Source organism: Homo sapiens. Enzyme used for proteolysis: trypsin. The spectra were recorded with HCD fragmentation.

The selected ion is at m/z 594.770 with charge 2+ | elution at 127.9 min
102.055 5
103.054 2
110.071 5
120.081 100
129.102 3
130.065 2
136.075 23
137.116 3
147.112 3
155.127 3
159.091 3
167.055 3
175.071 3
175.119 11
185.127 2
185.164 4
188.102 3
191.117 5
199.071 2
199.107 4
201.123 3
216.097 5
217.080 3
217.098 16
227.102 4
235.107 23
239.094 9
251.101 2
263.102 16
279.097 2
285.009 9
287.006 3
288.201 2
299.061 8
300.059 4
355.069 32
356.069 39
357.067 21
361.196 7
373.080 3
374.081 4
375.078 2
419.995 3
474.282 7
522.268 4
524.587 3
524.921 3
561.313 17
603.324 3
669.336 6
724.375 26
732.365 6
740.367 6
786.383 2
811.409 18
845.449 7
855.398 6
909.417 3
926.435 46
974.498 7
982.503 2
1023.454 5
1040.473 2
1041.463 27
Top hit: FDN[+0.9840]SYSLWR
Reliability: 0.99
Modified residues: deamidation on N3
Cleavages seen: 8 of 8
Organism: Homo sapiens
Precursor neutral mass: 1187.525 Da
Peaks accounted for:
102.055 5 ?
103.054 2 ?
110.071 5 ?
120.081 100 immonium F
129.102 3 ?
130.065 2 ?
136.075 23 immonium Y
137.116 3 ?
147.112 3 ?
155.127 3 ?
159.091 3 immonium W
167.055 3 ?
175.071 3 ?
175.119 11 y1
185.127 2 ?
185.164 4 ?
188.102 3 ?
191.117 5 ?
199.071 2 ?
199.107 4 ?
201.123 3 internal-SL
216.097 5 ?
217.080 3 ?
217.098 16 ?
227.102 4 ?
235.107 23 a2
239.094 9 ?
251.101 2 internal-SY
263.102 16 b2
279.097 2 ?
285.009 9 ?
287.006 3 ?
288.201 2 ?
299.061 8 ?
300.059 4 ?
355.069 32 ?
356.069 39 ?
357.067 21 ?
361.196 7 y2
373.080 3 ?
374.081 4 ?
375.078 2 ?
419.995 3 ?
474.282 7 y3
522.268 4 ?
524.587 3 ?
524.921 3 ?
561.313 17 y4
603.324 3 ?
669.336 6 ?
724.375 26 y5
732.365 6 ?
740.367 6 ?
786.383 2 ?
811.409 18 y6
845.449 7 ?
855.398 6 ?
909.417 3 y7-NH3
926.435 46 y7
974.498 7 ?
982.503 2 ?
1023.454 5 y8-H2O
1040.473 2 ?
1041.463 27 y8